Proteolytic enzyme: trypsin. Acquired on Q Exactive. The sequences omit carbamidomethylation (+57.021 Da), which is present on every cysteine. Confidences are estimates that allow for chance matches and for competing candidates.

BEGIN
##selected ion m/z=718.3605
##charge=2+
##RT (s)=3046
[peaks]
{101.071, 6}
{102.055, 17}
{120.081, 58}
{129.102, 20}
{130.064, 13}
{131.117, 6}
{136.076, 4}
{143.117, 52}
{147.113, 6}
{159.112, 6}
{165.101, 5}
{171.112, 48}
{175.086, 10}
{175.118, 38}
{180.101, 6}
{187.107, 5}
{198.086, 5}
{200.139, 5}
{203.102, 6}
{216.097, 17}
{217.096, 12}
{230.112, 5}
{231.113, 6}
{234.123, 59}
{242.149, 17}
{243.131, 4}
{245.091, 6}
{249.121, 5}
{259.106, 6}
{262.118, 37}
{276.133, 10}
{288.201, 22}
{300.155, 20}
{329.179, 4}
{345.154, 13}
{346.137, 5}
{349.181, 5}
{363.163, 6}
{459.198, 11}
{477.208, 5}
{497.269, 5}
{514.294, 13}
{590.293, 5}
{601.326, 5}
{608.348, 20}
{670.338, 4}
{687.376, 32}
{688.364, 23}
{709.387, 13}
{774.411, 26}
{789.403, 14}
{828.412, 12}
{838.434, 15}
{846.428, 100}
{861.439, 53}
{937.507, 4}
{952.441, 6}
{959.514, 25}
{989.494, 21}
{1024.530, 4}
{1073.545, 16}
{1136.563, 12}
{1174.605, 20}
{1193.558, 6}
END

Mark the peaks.
102.06 imm E; 120.08 imm F; 143.12 internal IG-CO; 171.11 internal IG; 175.12 y1; 198.09 internal TN-H2O; 216.10 internal TN; 231.11 internal FT-H2O; 234.12 a2; 243.13 internal EL; 245.09 b2-NH3; 249.12 internal FT; 262.12 b2; 288.20 y2; 329.18 internal TNI; 345.15 b3-H2O; 346.14 b3-NH3; 363.16 b3; 459.20 b4-H2O; 477.21 b4; 497.27 y4-NH3; 514.29 y4; 590.29 b5; 601.33 y5; 688.36 y6; 789.40 y7; 828.41 y8-H2O; 846.43 y8; 959.51 y9; 1073.55 y10; 1174.61 y11

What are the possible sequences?
NFTNIGTSSPELR
Probability: 99%

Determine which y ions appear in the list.
y1, y2, y4, y5, y6, y7, y8, y9, y10 and y11.

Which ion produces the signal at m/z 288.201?
Ion: y2. m/z: 288.201. Corresponds to the last 2 residues (LR), charge 1+.